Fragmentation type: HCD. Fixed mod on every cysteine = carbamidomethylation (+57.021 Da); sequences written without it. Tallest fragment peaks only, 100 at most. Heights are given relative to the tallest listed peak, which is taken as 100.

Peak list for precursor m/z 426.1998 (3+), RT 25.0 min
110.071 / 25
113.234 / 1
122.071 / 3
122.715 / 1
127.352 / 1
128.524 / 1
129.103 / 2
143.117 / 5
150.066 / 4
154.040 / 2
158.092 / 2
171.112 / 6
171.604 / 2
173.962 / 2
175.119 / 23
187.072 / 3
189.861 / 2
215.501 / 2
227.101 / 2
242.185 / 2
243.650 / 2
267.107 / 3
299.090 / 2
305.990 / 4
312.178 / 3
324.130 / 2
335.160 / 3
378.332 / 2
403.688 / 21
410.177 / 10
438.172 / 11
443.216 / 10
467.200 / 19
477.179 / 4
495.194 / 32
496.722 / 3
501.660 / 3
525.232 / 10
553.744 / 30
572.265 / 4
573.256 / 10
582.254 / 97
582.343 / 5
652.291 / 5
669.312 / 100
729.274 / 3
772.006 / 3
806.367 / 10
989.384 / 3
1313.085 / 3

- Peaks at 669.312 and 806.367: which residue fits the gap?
  The difference is 137.055, which corresponds to histidine (H), residue mass 137.059.

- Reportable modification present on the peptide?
  None to report.

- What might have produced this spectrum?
  1. LGGGGEHPEMHR (near certain, 99%)

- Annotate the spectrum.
  669.312	y5
582.254	y11^2+
553.744	y10^2+
110.071	imm(H)
175.119	y1
403.688	y6^2+
525.232	y9^2+
806.367	y6
443.216	y3
171.112	b2
143.117	a2
652.291	y5-NH3
572.265	y4
267.107	int EH
496.722	y8^2+
312.178	y2
187.072	int GE
335.160	y5^2+
227.101	int PE
324.130	int GEH
158.092	y1-NH3

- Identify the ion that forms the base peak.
  The ion y5 accounts for m/z 669.312: the last 5 residues (PEMHR), charge 1+.

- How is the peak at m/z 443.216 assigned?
  That peak, m/z 443.216, is y3: the last 3 residues (MHR), charge 1+.

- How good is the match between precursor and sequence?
  The theoretical m/z is 426.1999, which gives an error of -0.2 ppm.